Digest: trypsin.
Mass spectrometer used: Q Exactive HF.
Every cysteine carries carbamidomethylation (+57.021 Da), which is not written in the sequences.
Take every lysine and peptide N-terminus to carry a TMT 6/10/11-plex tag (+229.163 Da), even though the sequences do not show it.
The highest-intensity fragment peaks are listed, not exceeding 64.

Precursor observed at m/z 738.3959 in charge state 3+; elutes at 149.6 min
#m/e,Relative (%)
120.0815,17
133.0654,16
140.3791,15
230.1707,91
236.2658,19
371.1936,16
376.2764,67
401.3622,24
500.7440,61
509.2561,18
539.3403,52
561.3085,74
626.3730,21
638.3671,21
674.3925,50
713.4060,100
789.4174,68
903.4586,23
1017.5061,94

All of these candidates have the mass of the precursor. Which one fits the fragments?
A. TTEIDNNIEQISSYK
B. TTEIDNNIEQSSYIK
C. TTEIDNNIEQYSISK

Best fit: A
Tally of matched b and y ions: 9 for A, 6 for B and 6 for C.

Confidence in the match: very high
Ions assigned: 230.1707 tag ion, 371.1936 internal IEQ, 376.2764 y1, 539.3403 y2, 561.3085 b3, 626.3730 y3, 674.3925 b4, 713.4060 y4, 789.4174 b5, 903.4586 b6, 1017.5061 b7